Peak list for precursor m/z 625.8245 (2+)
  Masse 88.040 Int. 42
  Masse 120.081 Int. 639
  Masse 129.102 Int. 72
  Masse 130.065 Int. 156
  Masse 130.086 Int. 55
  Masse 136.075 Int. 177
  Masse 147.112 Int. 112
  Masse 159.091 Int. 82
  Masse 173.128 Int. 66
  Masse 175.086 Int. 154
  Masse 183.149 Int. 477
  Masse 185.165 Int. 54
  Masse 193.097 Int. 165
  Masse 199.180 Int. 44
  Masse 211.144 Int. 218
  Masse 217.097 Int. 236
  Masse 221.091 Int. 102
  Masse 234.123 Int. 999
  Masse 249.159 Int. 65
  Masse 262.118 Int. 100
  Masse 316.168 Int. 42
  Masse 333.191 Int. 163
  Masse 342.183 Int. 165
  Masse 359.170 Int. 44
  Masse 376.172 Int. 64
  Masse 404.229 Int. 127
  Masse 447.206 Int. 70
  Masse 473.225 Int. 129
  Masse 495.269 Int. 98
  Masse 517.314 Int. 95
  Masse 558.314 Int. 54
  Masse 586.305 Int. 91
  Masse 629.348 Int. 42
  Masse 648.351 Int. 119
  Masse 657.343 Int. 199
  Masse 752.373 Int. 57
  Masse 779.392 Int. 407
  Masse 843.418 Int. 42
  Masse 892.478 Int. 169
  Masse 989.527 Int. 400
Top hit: NFPIMMLAWK [near certain]
Elemental formula: C60H91N13O12S2
Calculated monoisotopic mass: 1249.6352 Da
Matched intensity: 78%
Protein match: Magnesium-activated aldehyde dehydrogenase, cytosolic (ALD6, P54115)
Protein positions: 173-182
Organism: Saccharomyces cerevisiae
Termini: one end was not made by the enzyme
Order taken from the database: N1-F2
Peaks accounted for:
mz,ion
120.081,F immonium
129.102,y1-H2O+
130.086,y1-NH3+
147.112,y1+
159.091,W immonium
183.149,int PI-CO
211.144,int PI
234.123,a2+
262.118,b2+
316.168,y2-NH3+
333.191,y2+
342.183,int PIM
359.170,b3+
376.172,int IMM
404.229,y3+
447.206,int MMLA
473.225,int PIMM
495.269,y8++
517.314,y4+
586.305,int PIMML
648.351,y5+
657.343,int PIMMLA
779.392,y6+
892.478,y7+
989.527,y8+

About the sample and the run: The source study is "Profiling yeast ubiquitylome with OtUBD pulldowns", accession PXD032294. The sample under study is from Saccharomyces cerevisiae. Proteins were digested with trypsin. The data come from Q Exactive.